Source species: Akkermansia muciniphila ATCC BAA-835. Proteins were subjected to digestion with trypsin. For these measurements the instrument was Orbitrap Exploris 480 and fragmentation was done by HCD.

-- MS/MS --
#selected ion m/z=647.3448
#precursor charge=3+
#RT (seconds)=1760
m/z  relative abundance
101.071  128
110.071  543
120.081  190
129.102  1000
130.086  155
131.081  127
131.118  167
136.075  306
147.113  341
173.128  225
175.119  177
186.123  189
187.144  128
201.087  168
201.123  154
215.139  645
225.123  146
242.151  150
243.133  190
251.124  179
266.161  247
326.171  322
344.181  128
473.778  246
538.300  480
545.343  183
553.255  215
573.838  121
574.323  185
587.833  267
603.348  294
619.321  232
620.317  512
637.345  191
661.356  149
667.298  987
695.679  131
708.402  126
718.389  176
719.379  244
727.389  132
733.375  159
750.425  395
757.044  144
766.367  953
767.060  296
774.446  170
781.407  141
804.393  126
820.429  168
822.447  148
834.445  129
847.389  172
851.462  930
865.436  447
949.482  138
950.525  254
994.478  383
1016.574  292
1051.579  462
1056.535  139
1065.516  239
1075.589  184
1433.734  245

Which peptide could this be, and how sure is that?
IQHKPGTLAEVVNCFQR, probability 99%

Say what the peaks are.
* 101.071 = imm Q
* 110.071 = imm H
* 120.081 = imm F
* 175.119 = y1
* 225.123 = b2-17
* 242.151 = b2
* 473.778 = b9^2
* 538.300 = b10^2
* 553.255 = y4
* 587.833 = b11^2
* 667.298 = y5
* 766.367 = y6
* 781.407 = y14^2
* 865.436 = y7
* 994.478 = y8
* 1065.516 = y9
* 1075.589 = b10
* 1433.734 = y13